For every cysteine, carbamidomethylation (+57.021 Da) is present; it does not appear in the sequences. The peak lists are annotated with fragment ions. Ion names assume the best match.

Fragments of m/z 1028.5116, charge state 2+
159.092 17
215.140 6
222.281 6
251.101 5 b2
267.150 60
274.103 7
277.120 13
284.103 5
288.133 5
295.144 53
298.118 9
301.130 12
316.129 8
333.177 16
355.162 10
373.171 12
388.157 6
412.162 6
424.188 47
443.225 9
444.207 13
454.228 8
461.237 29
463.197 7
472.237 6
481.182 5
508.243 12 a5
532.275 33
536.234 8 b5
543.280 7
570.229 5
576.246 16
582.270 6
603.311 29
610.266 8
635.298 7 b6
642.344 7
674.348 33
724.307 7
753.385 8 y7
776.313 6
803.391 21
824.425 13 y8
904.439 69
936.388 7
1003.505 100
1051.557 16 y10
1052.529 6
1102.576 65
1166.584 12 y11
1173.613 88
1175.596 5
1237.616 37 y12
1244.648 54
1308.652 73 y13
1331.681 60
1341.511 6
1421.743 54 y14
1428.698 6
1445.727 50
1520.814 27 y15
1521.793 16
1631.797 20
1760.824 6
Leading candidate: YSEGVVIAADNLASYGSLAR
Confidence in the match: 90%
Calculated monoisotopic mass: 2055.0273 Da | Matched intensity: 20% | Bond coverage: 9 of 19 | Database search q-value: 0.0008 | Protein's organism: Verticillium dahliae | Order taken from the database: Y1-S2, E3-V5, N11-L12, S14-R20

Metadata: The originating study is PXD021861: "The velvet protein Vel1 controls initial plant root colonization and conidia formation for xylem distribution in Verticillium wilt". Taxon: Verticillium dahliae JR2. Recorded for this sample: strain: JR2; material: mycelium; medium: potato dextrose medium; time: 72 h growth; extract: GFP-Trap affinity pull-down. The sample was digested using trypsin. Run on Q Exactive HF. Fragment peaks have been charge-reduced to 1+ wherever their charge could be determined.